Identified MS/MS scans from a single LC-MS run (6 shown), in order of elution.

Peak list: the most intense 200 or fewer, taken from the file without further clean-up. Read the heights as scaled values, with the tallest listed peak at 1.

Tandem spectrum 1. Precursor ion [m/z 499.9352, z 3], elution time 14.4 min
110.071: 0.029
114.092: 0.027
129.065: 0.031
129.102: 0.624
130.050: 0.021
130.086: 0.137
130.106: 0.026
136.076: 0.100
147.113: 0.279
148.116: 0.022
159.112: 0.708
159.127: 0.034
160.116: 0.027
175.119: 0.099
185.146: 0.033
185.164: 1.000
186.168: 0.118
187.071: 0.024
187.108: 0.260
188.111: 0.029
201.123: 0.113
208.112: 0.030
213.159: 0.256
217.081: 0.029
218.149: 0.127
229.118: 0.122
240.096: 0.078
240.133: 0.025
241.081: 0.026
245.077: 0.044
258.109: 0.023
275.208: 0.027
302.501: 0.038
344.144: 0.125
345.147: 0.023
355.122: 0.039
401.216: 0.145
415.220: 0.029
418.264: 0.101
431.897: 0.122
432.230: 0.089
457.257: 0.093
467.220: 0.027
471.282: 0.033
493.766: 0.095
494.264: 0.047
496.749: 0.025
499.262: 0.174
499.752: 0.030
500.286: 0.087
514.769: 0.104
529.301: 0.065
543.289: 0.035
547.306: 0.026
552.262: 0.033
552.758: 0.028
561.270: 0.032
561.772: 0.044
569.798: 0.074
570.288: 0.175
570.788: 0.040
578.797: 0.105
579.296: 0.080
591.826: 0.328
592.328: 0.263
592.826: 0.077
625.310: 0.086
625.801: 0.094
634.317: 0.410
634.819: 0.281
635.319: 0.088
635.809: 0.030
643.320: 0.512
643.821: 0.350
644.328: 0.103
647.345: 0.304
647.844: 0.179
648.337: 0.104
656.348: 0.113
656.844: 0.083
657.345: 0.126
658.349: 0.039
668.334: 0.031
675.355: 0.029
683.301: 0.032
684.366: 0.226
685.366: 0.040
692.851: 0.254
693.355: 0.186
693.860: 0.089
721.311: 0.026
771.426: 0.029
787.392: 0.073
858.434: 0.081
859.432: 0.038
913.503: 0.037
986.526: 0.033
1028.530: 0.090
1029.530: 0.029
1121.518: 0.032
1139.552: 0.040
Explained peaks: 110.07 Imm-H, 129.10 y1-H2O, 130.09 y1-NH3, 130.11 y1-H2O isotope, 147.11 y1, 148.12 y1 isotope, 185.16 a2, 186.17 a2 isotope, 201.12 y2-NH3, 213.16 b2, 217.08 int DT, 218.15 y2, 229.12 int VE, 240.10 int EQ-H2O, 258.11 int EQ, 418.26 y4, 457.26 y8 2+, 467.22 int HESL, 514.77 y9 2+, 529.30 y5-H2O, 547.31 y5, 569.80 y10-H2O 2+, 570.29 y10-NH3 2+, 570.79 y10-NH3 2+ isotope, 578.80 y10 2+, 579.30 y10 2+ isotope, 634.32 y11-H2O 2+, 634.82 y11-H2O 2+ isotope, 635.32 y11-H2O 2+ 2nd isotope, 643.32 y11 2+, 643.82 y11 2+ isotope, 644.33 y11 2+ 2nd isotope, 684.37 y6, 685.37 y6 isotope, 692.85 y12 2+, 693.36 y12 2+ isotope, 693.86 y12 2+ 2nd isotope, 913.50 y8, 1028.53 y9, 1029.53 y9 isotope, 1139.55 y10-NH3
Peptide call: LVEQDTKHESLAK
P(correct): 99%
Molecular formula: C64H108N18O23
Precursor error: +0.2 ppm
Explained intensity: 57%
Cleavages seen: 10 of 12
Protein's organism: Nasonia vitripennis
Measured neutral mass: 1496.784 Da

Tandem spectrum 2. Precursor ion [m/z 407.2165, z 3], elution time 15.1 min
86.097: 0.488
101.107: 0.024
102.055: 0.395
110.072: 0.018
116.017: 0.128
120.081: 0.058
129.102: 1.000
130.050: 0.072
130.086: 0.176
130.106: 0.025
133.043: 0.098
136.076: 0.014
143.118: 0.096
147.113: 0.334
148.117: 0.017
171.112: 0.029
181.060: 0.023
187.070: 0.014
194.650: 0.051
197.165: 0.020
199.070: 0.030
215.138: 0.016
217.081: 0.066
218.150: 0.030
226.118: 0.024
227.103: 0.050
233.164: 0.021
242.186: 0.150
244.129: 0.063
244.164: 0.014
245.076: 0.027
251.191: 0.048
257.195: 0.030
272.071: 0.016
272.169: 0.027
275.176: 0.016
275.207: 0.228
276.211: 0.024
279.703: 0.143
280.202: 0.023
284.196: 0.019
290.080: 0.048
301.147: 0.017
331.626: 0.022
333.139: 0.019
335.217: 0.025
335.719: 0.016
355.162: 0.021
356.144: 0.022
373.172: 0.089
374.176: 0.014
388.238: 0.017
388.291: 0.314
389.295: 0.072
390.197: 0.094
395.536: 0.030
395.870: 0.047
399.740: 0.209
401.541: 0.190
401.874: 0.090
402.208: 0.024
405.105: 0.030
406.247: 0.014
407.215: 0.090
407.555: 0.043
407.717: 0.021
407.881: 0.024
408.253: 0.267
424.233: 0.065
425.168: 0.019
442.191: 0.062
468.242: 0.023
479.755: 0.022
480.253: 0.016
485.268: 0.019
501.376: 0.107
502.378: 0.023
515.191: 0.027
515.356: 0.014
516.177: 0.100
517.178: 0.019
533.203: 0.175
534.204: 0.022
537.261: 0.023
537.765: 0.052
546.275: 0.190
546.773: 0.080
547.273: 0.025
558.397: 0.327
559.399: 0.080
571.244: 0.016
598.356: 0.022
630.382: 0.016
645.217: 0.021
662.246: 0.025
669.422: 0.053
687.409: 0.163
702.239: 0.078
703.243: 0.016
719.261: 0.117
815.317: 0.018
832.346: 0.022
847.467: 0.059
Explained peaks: 86.10 Imm-L/I, 101.11 a1, 102.06 Imm-E, 129.10 y1-H2O, 130.09 y1-NH3, 130.11 y1-H2O isotope, 133.04 Imm-C(cam), 143.12 int GL-CO, 147.11 y1, 148.12 y1 isotope, 171.11 int GL, 187.07 int EG, 194.65 y3 2+, 217.08 int DE-CO, 226.12 b2-H2O, 227.10 b2-NH3, 242.19 int LK, 244.13 b2, 245.08 int DE, 251.19 y4 2+, 257.20 y2-H2O, 272.07 int EC[+57.0215]-H2O, 275.21 y2, 276.21 y2 isotope, 279.70 y5 2+, 280.20 y5 2+ isotope, 284.20 int GLL, 290.08 int EC[+57.0215], 331.63 b5 2+, 335.22 y6-H2O 2+, 335.72 y6-H2O 2+ isotope, 355.16 b3-H2O, 356.14 b3-NH3, 373.17 b3, 374.18 b3 isotope, 388.29 y3, 389.30 y3 isotope, 401.54 parent-NH3 3+, 401.87 parent-NH3 3+ isotope, 402.21 parent-NH3 3+ 2nd isotope, 405.11 int DEC[+57.0215], 407.22 parent 3+, 479.76 y8-H2O 2+, 480.25 y8-H2O 2+ isotope, 501.38 y4, 502.38 y4 isotope, 515.19 b4-H2O, 516.18 b4-NH3, 517.18 b4-NH3 isotope, 533.20 b4, 534.20 b4 isotope, 537.77 y9-NH3 2+, 546.28 y9 2+, 546.77 y9 2+ isotope, 547.27 y9 2+ 2nd isotope, 558.40 y5, 559.40 y5 isotope, 645.22 b5-NH3, 662.25 b5, 702.24 b6-NH3, 703.24 b6-NH3 isotope, 719.26 b6, 815.32 b7-NH3, 832.35 b7, 847.47 y7
Peptide call: KDEC[+57.0215]EGLLKK
P(correct): 99%
Molecular formula: C51H90N14O18S
Precursor error: -0.1 ppm
Explained intensity: 78%
Cleavages seen: 9 of 9
Protein's organism: Nasonia vitripennis
Measured neutral mass: 1218.628 Da

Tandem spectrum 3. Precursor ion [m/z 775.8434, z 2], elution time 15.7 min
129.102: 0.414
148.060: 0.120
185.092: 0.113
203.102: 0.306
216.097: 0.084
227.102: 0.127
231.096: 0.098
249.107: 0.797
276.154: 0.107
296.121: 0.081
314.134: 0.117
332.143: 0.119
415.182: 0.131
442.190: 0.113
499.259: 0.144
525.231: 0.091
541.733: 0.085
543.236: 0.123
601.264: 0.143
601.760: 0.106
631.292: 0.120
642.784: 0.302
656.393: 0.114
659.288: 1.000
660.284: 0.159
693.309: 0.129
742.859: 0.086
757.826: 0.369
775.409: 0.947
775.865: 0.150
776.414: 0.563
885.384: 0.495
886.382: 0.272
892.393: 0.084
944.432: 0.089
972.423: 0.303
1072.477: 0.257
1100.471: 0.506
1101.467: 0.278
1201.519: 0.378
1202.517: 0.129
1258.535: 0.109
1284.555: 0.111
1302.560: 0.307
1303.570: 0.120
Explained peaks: 148.06 y1, 185.09 int TT-H2O, 203.10 int TT, 216.10 int SQ, 227.10 int PE, 231.10 y2-H2O, 249.11 y2, 296.12 int PES-H2O, 314.13 int PES, 332.14 y3-H2O, 442.19 int PESQ, 499.26 b5, 541.73 b10-H2O 2+, 543.24 int PESQT, 601.26 b11 2+, 631.29 a6, 642.78 b12-H2O 2+, 659.29 b6, 693.31 b13-H2O 2+, 885.38 b8, 886.38 b8 isotope, 892.39 y8, 972.42 b9, 1072.48 a10, 1100.47 b10, 1101.47 b10 isotope, 1201.52 b11, 1202.52 b11 isotope, 1284.56 b12-H2O, 1302.56 b12, 1303.57 b12 isotope
Peptide call: VRDGAC[+57.0215]PESQTTTE
P(correct): 99%
Molecular formula: C60H99N19O27S
Precursor error: +2.8 ppm
Explained intensity: 68%
Cleavages seen: 8 of 13
Protein's organism: Nasonia vitripennis
Measured neutral mass: 1549.672 Da

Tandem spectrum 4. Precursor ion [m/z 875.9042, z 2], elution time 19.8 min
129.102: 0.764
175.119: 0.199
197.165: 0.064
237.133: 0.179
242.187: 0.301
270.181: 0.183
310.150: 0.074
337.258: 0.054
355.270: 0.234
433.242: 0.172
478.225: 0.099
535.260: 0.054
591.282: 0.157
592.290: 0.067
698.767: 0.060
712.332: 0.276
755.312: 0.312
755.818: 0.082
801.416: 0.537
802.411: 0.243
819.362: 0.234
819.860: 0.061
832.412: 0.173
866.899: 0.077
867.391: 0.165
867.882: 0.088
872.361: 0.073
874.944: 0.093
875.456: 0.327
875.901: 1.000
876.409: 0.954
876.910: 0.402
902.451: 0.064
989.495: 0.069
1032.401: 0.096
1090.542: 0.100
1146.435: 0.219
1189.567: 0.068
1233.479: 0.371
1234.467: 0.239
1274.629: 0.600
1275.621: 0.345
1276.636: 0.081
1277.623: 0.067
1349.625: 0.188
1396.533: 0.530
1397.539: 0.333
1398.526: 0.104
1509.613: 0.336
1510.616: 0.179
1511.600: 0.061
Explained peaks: 175.12 y1, 242.19 b2, 337.26 b3-H2O, 355.27 b3, 478.23 y4, 698.77 y11 2+, 712.33 y6, 755.31 y12 2+, 755.82 y12 2+ isotope, 819.36 y13 2+, 819.86 y13 2+ isotope, 866.90 parent-H2O 2+, 867.39 parent-NH3 2+, 872.36 y7, 875.90 parent 2+, 876.41 parent 2+ isotope, 876.91 parent 2+ 2nd isotope, 1032.40 y8, 1146.44 y9, 1233.48 y10, 1396.53 y11, 1397.54 y11 isotope, 1509.61 y12, 1510.62 y12 isotope
Peptide call: IKIYSNC[+57.0215]C[+57.0215]PHSTDR
P(correct): 99%
Molecular formula: C72H115N23O24S2
Precursor error: +0.7 ppm
Explained intensity: 56%
Cleavages seen: 10 of 13
Measured neutral mass: 1749.794 Da
Likely also present: KAASSTSAQSSSQQPSTSTPIGGNTSR (3+), giving 591.28 y6, 801.42 y8, 832.41 b9, 989.50 y10, 1090.54 y11, 1274.63 y13, 1349.63 b14

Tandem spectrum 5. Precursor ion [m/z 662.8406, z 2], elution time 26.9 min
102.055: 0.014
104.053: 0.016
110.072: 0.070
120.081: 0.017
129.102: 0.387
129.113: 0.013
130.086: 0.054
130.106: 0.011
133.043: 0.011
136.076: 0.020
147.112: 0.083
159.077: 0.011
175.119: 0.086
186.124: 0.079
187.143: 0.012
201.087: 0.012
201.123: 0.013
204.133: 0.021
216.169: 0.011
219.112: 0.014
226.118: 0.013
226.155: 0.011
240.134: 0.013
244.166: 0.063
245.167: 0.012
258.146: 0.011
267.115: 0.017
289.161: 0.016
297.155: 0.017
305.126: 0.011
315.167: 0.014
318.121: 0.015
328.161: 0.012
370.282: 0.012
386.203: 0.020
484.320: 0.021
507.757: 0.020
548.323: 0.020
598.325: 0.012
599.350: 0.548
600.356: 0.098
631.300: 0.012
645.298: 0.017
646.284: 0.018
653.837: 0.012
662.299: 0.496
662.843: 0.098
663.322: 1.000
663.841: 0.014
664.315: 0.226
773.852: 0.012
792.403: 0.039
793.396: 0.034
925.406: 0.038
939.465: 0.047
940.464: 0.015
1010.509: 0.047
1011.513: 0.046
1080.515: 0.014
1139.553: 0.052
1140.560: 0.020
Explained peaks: 102.06 Imm-E, 120.08 Imm-F, 129.10 y1-H2O, 130.09 y1-NH3, 130.11 y1-H2O isotope, 147.11 y1, 186.12 b2, 240.13 int GVT-H2O, 258.15 int GVT, 297.16 b3-H2O, 315.17 b3, 386.20 b4, 653.84 parent-H2O 2+, 662.84 parent 2+, 792.40 y8, 939.47 y9, 940.46 y9 isotope, 1010.51 y10, 1011.51 y10 isotope, 1139.55 y11, 1140.56 y11 isotope
Peptide call: GKEAFSDGVTSVK
P(correct): 90%
Molecular formula: C57H93N15O21
Precursor error: -0.3 ppm
Explained intensity: 26%
Cleavages seen: 5 of 12
Protein's organism: Nasonia vitripennis
Measured neutral mass: 1323.667 Da

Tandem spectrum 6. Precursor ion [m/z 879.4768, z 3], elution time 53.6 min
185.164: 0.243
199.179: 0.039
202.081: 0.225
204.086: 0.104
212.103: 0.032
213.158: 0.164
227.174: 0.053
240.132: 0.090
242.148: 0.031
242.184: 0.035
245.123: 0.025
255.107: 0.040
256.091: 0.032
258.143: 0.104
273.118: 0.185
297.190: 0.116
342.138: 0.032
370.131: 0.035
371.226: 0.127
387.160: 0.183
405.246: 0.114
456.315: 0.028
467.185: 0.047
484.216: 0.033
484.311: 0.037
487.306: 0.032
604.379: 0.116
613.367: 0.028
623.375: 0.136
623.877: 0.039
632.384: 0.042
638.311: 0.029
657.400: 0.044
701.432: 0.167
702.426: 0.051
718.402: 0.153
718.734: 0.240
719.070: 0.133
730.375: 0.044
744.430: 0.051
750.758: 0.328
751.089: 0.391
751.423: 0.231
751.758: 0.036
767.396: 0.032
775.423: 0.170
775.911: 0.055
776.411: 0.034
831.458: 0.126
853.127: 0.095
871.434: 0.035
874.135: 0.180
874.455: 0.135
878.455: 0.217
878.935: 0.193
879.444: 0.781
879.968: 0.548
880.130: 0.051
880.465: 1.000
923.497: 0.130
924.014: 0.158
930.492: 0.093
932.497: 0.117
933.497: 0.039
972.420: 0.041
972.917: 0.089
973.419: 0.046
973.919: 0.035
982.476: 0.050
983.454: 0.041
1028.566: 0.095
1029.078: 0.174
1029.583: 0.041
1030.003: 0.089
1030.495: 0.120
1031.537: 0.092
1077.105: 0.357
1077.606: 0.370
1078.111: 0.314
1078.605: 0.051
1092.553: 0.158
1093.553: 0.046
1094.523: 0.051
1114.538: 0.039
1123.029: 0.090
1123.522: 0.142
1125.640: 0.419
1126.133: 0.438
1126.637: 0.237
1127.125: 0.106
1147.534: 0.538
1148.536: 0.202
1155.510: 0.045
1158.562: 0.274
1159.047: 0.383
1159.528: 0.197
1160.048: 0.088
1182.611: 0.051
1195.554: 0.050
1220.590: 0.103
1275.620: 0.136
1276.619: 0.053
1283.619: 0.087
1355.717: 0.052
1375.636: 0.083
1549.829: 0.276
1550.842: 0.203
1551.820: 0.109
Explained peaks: 202.08 b2, 245.12 a3, 255.11 b3-H2O, 256.09 b3-NH3, 273.12 b3, 297.19 int PAK, 370.13 b4-NH3, 387.16 b4, 405.25 int PPPL, 467.19 b5-NH3, 484.22 b5, 604.38 int PPLPAK, 730.38 y6, 775.42 y14 2+, 871.43 b9-NH3, 923.50 y17 2+, 930.49 y8, 1028.57 y19 2+, 1031.54 y9, 1077.11 y20 2+, 1077.61 y20 2+ isotope, 1078.11 y20 2+ 2nd isotope, 1078.61 y20 2+ 3rd isotope, 1125.64 y21 2+, 1126.13 y21 2+ isotope, 1126.64 y21 2+ 2nd isotope, 1355.72 y12, 1549.83 y14, 1550.84 y14 isotope
Peptide call: NSANPPPLPAKPPPNITTVQNNLNK
P(correct): 90%
Molecular formula: C116H190N34O36
Precursor error: +0.1 ppm
Explained intensity: 30%
Cleavages seen: 11 of 24
Protein's organism: Nasonia vitripennis
Measured neutral mass: 2635.409 Da

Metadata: The sample analysed here came from Nasonia vitripennis. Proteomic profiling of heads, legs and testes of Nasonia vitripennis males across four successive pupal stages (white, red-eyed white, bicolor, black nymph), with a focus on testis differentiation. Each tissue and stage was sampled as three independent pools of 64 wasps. Peptides were generated by digestion with trypsin. Run on Q Exactive HF.